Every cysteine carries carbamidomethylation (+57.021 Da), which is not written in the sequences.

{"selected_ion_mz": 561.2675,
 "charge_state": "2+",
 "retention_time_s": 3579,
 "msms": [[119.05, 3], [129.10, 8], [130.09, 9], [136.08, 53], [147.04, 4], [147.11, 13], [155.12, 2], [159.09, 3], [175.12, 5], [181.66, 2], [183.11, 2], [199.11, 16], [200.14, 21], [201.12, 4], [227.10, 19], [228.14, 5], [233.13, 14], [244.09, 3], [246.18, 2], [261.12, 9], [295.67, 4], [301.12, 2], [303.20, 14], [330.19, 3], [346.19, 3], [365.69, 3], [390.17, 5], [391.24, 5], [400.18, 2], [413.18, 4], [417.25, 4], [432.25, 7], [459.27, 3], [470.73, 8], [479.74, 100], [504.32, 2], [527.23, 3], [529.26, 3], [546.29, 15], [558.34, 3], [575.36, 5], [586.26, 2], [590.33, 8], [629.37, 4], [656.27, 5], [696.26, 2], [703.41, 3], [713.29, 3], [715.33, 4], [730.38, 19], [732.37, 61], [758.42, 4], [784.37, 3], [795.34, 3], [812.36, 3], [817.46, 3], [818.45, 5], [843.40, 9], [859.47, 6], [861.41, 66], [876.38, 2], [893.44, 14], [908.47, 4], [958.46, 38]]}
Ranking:
#1 YPEWNEGVK: confident
Calculated monoisotopic mass: 1120.5189 Da | Share of listed intensity explained: 74% | Backbone bonds with an ion: 8 of 8 | Taxon: Mycobacterium tuberculosis | Precursor neutral mass: 1120.520 Da
Explained peaks:
  129.10 y1-H2O
  130.09 y1-NH3
  136.08 imm. Y
  147.11 y1
  159.09 imm. W
  199.11 internal PE-CO
  227.10 internal PE
  233.13 a2
  244.09 internal NE
  246.18 y2
  261.12 b2
  303.20 y3
  390.17 b3
  400.18 internal NEGV
  413.18 internal PEW
  432.25 y4
  470.73 y8-H2O^2
  479.74 y8^2
  527.23 internal PEWN
  529.26 y5-NH3
  546.29 y5
  656.27 internal PEWNE
  713.29 internal PEWNEG
  732.37 y6
  843.40 y7-H2O
  861.41 y7
  958.46 y8

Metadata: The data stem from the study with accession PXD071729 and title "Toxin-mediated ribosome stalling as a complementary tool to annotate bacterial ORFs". The biological material was derived from Mycobacterium tuberculosis H37Rv. Digested with trypsin. Run on Orbitrap Eclipse.